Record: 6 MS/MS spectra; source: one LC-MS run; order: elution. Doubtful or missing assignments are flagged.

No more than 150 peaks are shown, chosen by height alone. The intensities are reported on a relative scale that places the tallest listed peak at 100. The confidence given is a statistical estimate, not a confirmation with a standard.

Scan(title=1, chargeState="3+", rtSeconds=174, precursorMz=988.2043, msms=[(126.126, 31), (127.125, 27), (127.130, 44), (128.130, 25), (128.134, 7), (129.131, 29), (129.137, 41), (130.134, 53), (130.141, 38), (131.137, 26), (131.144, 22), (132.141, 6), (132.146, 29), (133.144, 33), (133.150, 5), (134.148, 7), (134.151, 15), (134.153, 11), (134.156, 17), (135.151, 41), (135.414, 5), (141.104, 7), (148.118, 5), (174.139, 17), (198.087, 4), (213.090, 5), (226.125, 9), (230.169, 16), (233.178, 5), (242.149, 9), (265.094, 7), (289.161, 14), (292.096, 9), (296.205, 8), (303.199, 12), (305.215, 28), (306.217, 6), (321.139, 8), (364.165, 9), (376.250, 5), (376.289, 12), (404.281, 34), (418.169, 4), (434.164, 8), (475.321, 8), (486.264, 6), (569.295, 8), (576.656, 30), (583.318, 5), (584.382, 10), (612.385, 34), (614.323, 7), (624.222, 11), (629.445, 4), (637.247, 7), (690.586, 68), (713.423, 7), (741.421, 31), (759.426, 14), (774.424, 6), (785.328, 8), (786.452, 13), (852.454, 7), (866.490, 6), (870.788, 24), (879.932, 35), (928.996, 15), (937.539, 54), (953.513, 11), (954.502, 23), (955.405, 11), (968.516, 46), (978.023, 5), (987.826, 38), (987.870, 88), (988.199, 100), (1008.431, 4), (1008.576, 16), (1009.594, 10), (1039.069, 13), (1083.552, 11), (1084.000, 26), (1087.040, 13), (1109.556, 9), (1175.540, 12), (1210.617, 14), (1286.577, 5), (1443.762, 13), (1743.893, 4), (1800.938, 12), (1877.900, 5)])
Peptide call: (+304.21)-VAHEPVAPPEDK(+304.21)ESESEAK(+304.21) picked at isotope +1
Confidence: 99%
Next best: -
Chemical formula: C111[13C]21H212N26[15N]6O43
Monoisotopic mass: 2960.5913 Da
Protein's organism: Homo sapiens
Stretches of unproven order: P5-V6, P9-K12, S14-K19
What each peak is: 126.126: reporter ion, 127.125: reporter ion, 127.130: reporter ion, 128.130: reporter ion, 128.134: reporter ion, 129.131: reporter ion, 129.137: reporter ion, 130.134: reporter ion, 130.141: reporter ion, 131.137: reporter ion, 131.144: reporter ion, 132.141: reporter ion, 132.146: reporter ion, 133.144: reporter ion, 133.150: reporter ion, 134.148: reporter ion, 134.151: reporter ion, 134.153: reporter ion, 134.156: reporter ion, 135.151: reporter ion, 305.215: tag ion, 306.217: tag ion M+1, 376.289: a1, 404.281: b1, 475.321: b2, 584.382: a3, 612.385: b3, 713.423: a4, 741.421: b4, 928.996: y11²⁺, 937.539: b6, 954.502: y6, 968.516: y12-H2O²⁺, 987.870: p³⁺, 988.199: p³⁺ M+1, 1008.576: b7, 1039.069: b14-H2O²⁺, 1083.552: y7

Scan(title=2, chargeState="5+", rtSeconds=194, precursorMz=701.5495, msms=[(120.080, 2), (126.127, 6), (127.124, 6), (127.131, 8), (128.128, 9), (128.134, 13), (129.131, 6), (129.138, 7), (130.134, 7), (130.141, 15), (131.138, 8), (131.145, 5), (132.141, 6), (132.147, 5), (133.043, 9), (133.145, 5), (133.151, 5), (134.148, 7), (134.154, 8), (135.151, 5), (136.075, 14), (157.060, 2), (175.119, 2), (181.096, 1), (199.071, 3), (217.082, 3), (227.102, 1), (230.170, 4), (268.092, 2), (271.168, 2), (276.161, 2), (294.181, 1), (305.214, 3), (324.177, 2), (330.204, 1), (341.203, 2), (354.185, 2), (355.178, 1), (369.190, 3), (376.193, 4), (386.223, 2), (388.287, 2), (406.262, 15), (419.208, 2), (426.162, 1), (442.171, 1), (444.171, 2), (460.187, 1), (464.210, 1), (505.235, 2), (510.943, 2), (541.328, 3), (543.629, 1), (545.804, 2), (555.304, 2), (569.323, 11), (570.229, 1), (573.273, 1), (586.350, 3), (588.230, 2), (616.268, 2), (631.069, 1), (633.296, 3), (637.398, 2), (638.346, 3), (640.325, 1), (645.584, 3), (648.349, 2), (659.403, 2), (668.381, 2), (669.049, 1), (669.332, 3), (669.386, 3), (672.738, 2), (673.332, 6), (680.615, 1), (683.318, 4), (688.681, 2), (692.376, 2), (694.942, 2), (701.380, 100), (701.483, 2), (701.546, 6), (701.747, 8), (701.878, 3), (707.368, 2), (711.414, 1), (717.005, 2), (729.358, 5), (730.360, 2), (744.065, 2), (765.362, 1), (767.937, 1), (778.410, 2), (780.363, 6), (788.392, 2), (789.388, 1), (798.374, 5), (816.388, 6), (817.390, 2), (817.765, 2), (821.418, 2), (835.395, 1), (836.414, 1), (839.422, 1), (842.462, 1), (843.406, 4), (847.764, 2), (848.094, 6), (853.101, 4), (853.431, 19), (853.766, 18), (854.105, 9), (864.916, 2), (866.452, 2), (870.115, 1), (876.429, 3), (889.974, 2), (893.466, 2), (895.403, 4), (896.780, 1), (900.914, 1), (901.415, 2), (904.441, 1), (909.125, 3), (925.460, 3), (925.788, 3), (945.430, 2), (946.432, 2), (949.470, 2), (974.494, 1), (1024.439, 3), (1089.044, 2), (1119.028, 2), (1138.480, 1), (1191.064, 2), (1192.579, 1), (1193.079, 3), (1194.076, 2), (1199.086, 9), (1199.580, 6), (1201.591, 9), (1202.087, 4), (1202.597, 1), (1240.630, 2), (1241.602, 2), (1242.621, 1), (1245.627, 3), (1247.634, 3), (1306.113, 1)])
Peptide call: (+304.21)-TYC(+57.02)SEPEK(+304.21)VDK(+304.21)DNEDFQESNR picked at isotope +1
Confidence: 99%
Next best: -
Chemical formula: C130[13C]21H235N33[15N]6O53S
Monoisotopic mass: 3501.7140 Da
Protein's organism: Homo sapiens
Stretches of unproven order: P6-V9, K11-D12, S19-N20
What each peak is: 120.080: immonium F, 126.127: reporter ion, 127.124: reporter ion, 127.131: reporter ion, 128.128: reporter ion, 128.134: reporter ion, 129.131: reporter ion, 129.138: reporter ion, 130.134: reporter ion, 130.141: reporter ion, 131.138: reporter ion, 131.145: reporter ion, 132.141: reporter ion, 132.147: reporter ion, 133.043: immonium C(cam), 133.145: reporter ion, 133.151: reporter ion, 134.148: reporter ion, 134.154: reporter ion, 135.151: reporter ion, 136.075: immonium Y, 175.119: y1, 305.214: tag ion, 376.193: y3, 406.262: b1, 505.235: y4, 541.328: a2, 569.323: b2, 616.268: y5-NH3, 633.296: y5, 659.403: int PEK(+304.21), 729.358: b3, 730.360: b3 M+1, 780.363: y6, 788.392: a4, 798.374: b4-H2O, 816.388: b4, 817.390: b4 M+1, 843.406: y11²⁺, 853.431: y16³⁺, 853.766: y16³⁺ M+1, 854.105: y16³⁺ M+2, 870.115: b14³⁺, 876.429: p⁴⁺, 900.914: y12²⁺, 901.415: y12²⁺ M+1, 925.460: y18³⁺, 925.788: y18³⁺ M+1, 945.430: b5, 946.432: b5 M+1, 1024.439: y8, 1138.480: y9

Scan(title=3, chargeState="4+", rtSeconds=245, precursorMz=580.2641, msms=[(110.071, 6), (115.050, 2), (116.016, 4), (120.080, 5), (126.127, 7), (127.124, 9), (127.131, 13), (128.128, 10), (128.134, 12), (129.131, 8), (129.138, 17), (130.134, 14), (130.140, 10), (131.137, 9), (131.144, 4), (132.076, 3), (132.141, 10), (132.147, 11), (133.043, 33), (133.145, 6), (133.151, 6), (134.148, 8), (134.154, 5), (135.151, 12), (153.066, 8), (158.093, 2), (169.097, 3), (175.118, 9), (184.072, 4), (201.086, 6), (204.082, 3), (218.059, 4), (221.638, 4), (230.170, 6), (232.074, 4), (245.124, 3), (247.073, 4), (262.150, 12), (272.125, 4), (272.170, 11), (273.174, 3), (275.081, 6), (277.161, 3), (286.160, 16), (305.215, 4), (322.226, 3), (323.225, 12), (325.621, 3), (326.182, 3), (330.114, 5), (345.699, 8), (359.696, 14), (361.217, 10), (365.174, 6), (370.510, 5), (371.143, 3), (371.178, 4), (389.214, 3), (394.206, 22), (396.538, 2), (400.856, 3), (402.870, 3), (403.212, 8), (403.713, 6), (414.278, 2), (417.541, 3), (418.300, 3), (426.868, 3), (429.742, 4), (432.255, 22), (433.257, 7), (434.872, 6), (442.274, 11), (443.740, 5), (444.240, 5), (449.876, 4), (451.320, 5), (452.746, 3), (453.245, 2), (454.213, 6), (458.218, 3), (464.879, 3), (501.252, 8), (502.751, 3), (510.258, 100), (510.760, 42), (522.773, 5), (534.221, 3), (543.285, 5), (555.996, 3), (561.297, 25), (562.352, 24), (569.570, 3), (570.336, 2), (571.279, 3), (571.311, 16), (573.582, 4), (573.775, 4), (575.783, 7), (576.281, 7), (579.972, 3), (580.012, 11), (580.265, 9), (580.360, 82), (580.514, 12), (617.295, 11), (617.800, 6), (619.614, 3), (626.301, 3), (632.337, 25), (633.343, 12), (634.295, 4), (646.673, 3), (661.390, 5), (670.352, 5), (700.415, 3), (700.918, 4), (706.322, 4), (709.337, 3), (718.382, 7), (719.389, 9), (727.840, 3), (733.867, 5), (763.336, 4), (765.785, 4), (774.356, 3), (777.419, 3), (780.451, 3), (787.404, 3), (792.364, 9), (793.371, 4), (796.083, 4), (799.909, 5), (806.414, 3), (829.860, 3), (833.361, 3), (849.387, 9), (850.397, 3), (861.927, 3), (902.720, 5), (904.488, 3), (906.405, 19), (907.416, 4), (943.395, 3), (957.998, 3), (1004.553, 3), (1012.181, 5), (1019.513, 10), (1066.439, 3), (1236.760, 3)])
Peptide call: (+304.21)-HEFSVDMTC(+57.02)GGC(+57.02)AEAVSR picked at isotope +1
Confidence: 99%
Next best: -
Chemical formula: C88[13C]7H150N26[15N]2O33S3
Monoisotopic mass: 2316.0258 Da
Protein's organism: Homo sapiens
Stretches of unproven order: none
What each peak is: 110.071: immonium H, 115.050: int GG, 120.080: immonium F, 126.127: reporter ion, 127.124: reporter ion, 127.131: reporter ion, 128.128: reporter ion, 128.134: reporter ion, 129.131: reporter ion, 129.138: reporter ion, 130.134: reporter ion, 130.140: reporter ion, 131.137: reporter ion, 131.144: reporter ion, 132.141: reporter ion, 132.147: reporter ion, 133.043: immonium C(cam), 133.145: reporter ion, 133.151: reporter ion, 134.148: reporter ion, 134.154: reporter ion, 135.151: reporter ion, 158.093: y1-NH3, 175.118: y1, 201.086: int AE, 218.059: int C(+57.02)G, 221.638: b1²⁺, 232.074: int C(+57.02)A, 245.124: y2-NH3, 247.073: int DM, 262.150: y2, 272.125: int AEA, 275.081: int C(+57.02)GG, 286.160: b2²⁺, 305.215: tag ion, 359.696: b3²⁺, 361.217: y3, 394.206: b4-H2O²⁺, 403.212: b4²⁺, 403.713: b4²⁺ M+1, 414.278: a1, 432.255: y4, 433.257: y4 M+1, 442.274: b1, 443.740: b5-H2O²⁺, 444.240: b5-H2O²⁺ M+1, 452.746: b5²⁺, 453.245: b5²⁺ M+1, 501.252: b6-H2O²⁺, 510.258: b6²⁺, 510.760: b6²⁺ M+1, 543.285: y5-H2O, 561.297: y5, 571.311: b2, 575.783: b7²⁺, 576.281: b7²⁺ M+1, 580.012: p⁴⁺, 580.265: p⁴⁺ M+1, 580.514: p⁴⁺ M+2, 617.295: b8-H2O²⁺, 617.800: b8-H2O²⁺ M+1, 626.301: b8²⁺, 632.337: y6, 633.343: y6 M+1, 706.322: b9²⁺, 718.382: b3, 719.389: b3 M+1, 763.336: b11²⁺, 774.356: y7-H2O, 787.404: b4-H2O, 792.364: y7, 793.371: y7 M+1, 849.387: y8, 850.397: y8 M+1, 904.488: b5, 906.405: y9, 907.416: y9 M+1, 943.395: b14²⁺, 1019.513: b6, 1066.439: y10

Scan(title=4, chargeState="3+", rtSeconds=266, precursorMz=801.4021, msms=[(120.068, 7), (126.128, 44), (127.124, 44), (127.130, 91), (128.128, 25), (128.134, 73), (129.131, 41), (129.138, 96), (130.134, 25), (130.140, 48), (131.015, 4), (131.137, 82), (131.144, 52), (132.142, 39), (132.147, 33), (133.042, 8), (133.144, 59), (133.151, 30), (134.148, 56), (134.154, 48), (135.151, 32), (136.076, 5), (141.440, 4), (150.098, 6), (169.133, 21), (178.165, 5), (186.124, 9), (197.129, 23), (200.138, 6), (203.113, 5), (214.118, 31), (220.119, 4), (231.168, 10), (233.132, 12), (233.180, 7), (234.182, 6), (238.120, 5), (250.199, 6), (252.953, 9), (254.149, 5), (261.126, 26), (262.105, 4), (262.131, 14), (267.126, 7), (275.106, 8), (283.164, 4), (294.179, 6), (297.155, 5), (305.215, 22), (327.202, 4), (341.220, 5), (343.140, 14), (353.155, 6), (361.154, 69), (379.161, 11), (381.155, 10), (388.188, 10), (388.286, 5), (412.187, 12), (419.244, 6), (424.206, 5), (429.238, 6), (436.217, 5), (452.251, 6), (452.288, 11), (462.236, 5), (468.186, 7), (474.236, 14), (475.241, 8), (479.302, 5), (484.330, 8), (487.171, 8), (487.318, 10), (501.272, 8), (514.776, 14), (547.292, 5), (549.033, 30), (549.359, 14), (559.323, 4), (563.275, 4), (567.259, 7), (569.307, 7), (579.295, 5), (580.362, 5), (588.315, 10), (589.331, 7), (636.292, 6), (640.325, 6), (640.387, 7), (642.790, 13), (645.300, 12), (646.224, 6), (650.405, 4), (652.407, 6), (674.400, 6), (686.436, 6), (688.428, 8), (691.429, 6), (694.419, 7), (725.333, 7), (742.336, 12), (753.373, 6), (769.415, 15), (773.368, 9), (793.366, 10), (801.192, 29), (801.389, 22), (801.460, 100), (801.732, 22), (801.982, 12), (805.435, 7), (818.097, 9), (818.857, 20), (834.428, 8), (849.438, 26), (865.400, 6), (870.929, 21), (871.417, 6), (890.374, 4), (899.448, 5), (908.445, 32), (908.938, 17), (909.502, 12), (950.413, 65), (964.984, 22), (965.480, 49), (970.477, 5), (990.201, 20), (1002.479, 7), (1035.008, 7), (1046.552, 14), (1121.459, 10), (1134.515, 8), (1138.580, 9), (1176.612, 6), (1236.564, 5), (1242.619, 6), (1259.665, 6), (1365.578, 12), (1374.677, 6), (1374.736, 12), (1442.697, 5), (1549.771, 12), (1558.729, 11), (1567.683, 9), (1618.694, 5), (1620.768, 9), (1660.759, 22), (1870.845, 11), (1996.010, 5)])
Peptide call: NVM(+15.99)LLPVGSADDGAHSQNEK(+304.21)
Confidence: 90%
Next best: -
Chemical formula: C94[13C]7H165N27[15N]2O36S
Monoisotopic mass: 2401.1868 Da
Protein's organism: Homo sapiens
Stretches of unproven order: N1-V2, P6-A14, S16-N18, E19-K20
What each peak is: 126.128: reporter ion, 127.124: reporter ion, 127.130: reporter ion, 128.128: reporter ion, 128.134: reporter ion, 129.131: reporter ion, 129.138: reporter ion, 130.134: reporter ion, 130.140: reporter ion, 131.137: reporter ion, 131.144: reporter ion, 132.142: reporter ion, 132.147: reporter ion, 133.144: reporter ion, 133.151: reporter ion, 134.148: reporter ion, 134.154: reporter ion, 135.151: reporter ion, 186.124: a2, 214.118: b2, 254.149: int PVG, 297.155: b3-CH4SO, 305.215: tag ion, 343.140: b3-H2O, 353.155: int HSQ, 361.154: b3, 381.155: int DGAH, 474.236: b4, 475.241: b4 M+1, 514.776: y6-H2O²⁺, 569.307: b5-H2O, 579.295: y8-NH3²⁺, 580.362: y2, 773.368: y12-NH3²⁺, 805.435: y4-NH3, 899.448: y15-H2O²⁺, 908.445: y15²⁺, 909.502: y5, 964.984: y16²⁺, 965.480: y16²⁺ M+1, 1046.552: y6

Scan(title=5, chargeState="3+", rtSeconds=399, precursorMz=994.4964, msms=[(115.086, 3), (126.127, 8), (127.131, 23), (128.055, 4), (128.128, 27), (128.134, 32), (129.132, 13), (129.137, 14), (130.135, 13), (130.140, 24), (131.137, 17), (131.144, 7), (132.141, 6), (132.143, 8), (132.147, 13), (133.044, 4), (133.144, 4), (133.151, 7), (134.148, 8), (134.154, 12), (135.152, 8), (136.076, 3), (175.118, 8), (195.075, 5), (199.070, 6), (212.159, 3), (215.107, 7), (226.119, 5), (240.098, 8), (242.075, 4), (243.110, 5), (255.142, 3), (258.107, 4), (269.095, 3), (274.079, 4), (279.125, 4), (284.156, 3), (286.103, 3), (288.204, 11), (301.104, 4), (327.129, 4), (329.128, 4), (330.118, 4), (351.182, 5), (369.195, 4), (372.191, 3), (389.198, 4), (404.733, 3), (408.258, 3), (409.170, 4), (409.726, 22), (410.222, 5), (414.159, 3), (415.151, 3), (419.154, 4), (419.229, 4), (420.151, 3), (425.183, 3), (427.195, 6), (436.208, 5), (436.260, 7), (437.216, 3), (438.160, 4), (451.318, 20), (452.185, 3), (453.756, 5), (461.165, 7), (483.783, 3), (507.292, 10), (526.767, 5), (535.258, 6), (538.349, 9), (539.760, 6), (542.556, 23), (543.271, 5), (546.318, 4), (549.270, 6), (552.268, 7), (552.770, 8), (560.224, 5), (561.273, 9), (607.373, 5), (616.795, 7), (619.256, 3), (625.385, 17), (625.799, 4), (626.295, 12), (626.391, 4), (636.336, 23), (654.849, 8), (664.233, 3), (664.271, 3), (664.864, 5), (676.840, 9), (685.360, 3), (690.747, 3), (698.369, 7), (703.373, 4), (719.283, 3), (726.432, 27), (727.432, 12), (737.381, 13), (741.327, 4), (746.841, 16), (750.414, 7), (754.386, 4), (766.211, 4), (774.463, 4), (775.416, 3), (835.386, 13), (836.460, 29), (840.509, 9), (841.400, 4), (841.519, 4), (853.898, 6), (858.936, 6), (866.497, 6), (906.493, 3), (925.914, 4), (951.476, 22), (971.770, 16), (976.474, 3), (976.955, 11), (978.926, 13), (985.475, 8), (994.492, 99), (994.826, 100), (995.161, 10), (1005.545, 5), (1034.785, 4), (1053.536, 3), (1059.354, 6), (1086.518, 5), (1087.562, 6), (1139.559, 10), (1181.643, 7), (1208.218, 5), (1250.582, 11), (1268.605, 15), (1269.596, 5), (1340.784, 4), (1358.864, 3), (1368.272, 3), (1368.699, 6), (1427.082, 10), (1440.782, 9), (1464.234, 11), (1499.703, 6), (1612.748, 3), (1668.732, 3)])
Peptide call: (+304.21)-MAETVDTSEMVN(+0.98)GATEQRTSSK(+304.21)
Confidence: 45%
Next best: (+304.21)-MAETVDTSEMVNGATEQRTSSK(+304.21) picked at isotope +1 (30%); (+304.21)-MAETVDTSEMVNGATEQ(+0.98)RTSSK(+304.21) (10%)
Protein's organism: Homo sapiens
What each peak is for the leading candidate: 126.127: reporter ion, 127.131: reporter ion, 128.128: reporter ion, 128.134: reporter ion, 129.132: reporter ion, 129.137: reporter ion, 130.135: reporter ion, 130.140: reporter ion, 131.137: reporter ion, 131.144: reporter ion, 132.141: reporter ion, 132.143: reporter ion, 132.147: reporter ion, 133.144: reporter ion, 133.151: reporter ion, 134.148: reporter ion, 134.154: reporter ion, 135.152: reporter ion, 408.258: a1, 436.260: b1, 451.318: y1, 507.292: b2, 538.349: y2, 607.373: y3-H2O, 625.385: y3, 626.391: y3 M+1, 636.336: b3, 726.432: y4, 727.432: y4 M+1, 737.381: b4, 836.460: b5, 951.476: b6, 994.492: p³⁺, 994.826: p³⁺ M+1, 995.161: p³⁺ M+2, 1139.559: b8, 1250.582: b9-H2O, 1268.605: b9

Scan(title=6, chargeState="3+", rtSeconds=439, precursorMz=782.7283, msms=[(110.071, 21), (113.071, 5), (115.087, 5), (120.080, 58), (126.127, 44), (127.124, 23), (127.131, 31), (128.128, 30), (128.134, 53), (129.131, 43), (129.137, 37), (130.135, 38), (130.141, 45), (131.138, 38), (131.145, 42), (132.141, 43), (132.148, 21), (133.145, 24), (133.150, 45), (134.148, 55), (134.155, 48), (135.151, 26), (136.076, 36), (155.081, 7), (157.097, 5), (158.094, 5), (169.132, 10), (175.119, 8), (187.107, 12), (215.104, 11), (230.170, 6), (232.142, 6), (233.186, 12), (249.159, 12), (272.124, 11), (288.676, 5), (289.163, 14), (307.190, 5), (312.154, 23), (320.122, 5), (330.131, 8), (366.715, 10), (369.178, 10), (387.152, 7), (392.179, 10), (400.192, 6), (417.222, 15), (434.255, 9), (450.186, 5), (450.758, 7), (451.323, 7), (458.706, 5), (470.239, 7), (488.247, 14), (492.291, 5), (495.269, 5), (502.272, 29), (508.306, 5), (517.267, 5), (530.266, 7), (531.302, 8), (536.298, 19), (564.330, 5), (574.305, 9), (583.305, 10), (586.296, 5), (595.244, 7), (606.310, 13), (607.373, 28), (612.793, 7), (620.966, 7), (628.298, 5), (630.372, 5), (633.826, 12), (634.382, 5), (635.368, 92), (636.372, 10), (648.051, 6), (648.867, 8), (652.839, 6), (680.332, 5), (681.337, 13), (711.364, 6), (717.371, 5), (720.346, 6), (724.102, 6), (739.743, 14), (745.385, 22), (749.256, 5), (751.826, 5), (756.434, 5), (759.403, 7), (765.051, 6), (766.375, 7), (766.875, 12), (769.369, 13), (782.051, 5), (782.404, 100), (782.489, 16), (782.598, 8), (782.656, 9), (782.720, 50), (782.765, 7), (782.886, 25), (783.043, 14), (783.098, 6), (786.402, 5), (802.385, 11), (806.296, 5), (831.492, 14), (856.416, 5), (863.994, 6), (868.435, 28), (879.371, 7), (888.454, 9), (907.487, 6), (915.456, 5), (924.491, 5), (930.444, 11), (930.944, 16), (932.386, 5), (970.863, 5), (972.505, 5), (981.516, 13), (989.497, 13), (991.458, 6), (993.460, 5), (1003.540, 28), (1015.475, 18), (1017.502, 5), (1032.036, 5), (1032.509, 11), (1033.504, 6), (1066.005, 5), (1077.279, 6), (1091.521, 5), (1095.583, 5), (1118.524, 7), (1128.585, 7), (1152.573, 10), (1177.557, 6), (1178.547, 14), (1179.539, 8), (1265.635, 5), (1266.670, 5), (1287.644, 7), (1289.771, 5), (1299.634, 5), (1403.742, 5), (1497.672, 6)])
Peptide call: (+304.21)-SSGVPVDGFYTEEVRQ(+0.98)GGR picked at isotope +1
Confidence: 85%
Next best: something else (15%)
Chemical formula: C95[13C]7H158N26[15N]2O35
Monoisotopic mass: 2344.1620 Da
Protein's organism: Homo sapiens
Stretches of unproven order: S1-G3, P5-V6, D7-G8, F9-Y10, T11-V14, R15-Q16
What each peak is: 120.080: immonium F, 126.127: reporter ion, 127.124: reporter ion, 127.131: reporter ion, 128.128: reporter ion, 128.134: reporter ion, 129.131: reporter ion, 129.137: reporter ion, 130.135: reporter ion, 130.141: reporter ion, 131.138: reporter ion, 131.145: reporter ion, 132.141: reporter ion, 132.148: reporter ion, 133.145: reporter ion, 133.150: reporter ion, 134.148: reporter ion, 134.155: reporter ion, 135.151: reporter ion, 136.076: immonium Y, 158.094: y1-NH3, 175.119: y1, 232.142: y2, 272.124: int VDG, 289.163: y3, 312.154: int PVD, 320.122: int DGF, 369.178: int PVDG, 400.192: y4-H2O, 508.306: a3, 536.298: b3, 574.305: y5, 607.373: a4, 635.368: b4, 636.372: b4 M+1, 831.492: b6, 1003.540: b8, 1015.475: y9-NH3, 1032.509: y9, 1033.504: y9 M+1, 1177.557: y10-H2O, 1178.547: y10-NH3, 1497.672: y13-NH3

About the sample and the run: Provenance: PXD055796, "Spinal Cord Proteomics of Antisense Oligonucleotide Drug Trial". Species sampled: Homo sapiens. Experimental condition: run type: fraction series; material: spinal cord tissue; extract: high-pH reversed-phase peptide fraction; fraction: 54. Cleaved with trypsin. Acquired on Orbitrap Astral with HCD.